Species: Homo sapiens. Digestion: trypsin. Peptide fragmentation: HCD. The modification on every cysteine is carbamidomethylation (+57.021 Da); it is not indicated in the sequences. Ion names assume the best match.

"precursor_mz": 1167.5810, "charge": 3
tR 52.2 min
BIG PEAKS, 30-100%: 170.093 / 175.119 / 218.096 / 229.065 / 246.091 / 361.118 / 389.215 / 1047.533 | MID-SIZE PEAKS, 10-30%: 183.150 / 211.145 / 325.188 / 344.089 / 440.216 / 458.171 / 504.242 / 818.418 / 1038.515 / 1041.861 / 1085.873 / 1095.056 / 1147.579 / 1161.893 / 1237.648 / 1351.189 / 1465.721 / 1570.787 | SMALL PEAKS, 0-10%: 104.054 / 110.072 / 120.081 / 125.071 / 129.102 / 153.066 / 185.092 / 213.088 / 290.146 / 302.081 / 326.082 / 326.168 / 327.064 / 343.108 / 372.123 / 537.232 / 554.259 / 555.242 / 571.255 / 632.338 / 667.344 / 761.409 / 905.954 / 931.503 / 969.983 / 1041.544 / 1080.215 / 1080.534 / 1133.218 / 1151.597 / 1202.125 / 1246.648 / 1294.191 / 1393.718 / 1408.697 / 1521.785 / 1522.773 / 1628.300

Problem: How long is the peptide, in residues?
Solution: Number of residues: 30.

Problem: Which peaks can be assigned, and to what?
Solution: 175.119 y1 +R; 290.146 y2 +D; 389.215 y3 +V; 504.242 y4 +D; 632.338 y5 +K; 818.418 y6 +W; 931.503 y7 +L; 1147.579 y9 +SE; 1246.648 y10 +V; 1393.718 y11 +F; 761.409 y12^2+ +K; 905.954 y15^2+ +SSD; 969.983 y16^2+ +Q; 1038.515 y17^2+ +H; 1095.056 y18^2+ +L; 1151.597 y19^2+ +L; 1202.125 y20^2+ +T; 1237.648 y21^2+ +A; 1294.191 y22^2+ +I; 246.091 b2 +NM; 361.118 b3 +D; 458.171 b4 +P; 571.255 b5 +L; 229.065 b2-NH3; 343.108 b3-H2O; 344.089 b3-NH3; 218.096 a2; 1161.893 parent-NH3^3+; 183.150 int PL-CO; 185.092 int DP-CO; 211.145 int PL; 213.088 int DP; 325.188 int PLN; 440.216 int DPLN; 554.259 int PLNDN; 667.344 int PLNDNI; 104.054 Imm-M; 110.072 Imm-H; 120.081 Imm-F

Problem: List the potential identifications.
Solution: NMDPLNDNIATLLHQSSDKFVSELWKDVDR
Confidence: near certain
Runners-up: none in contention

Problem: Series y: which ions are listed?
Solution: y1, y2, y3, y4, y5, y6, y7, y9, y10, y11, y12, y15, y16, y17, y18, y19, y20, y21 and y22.

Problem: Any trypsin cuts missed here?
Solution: Number missed: 2, directly after K19 and K26.

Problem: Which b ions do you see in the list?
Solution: b2, b3, b4 and b5.

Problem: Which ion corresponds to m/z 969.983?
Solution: m/z 969.983, ion y16^2+, the last 16 residues (QSSDKFVSELWKDVDR), charge 2+.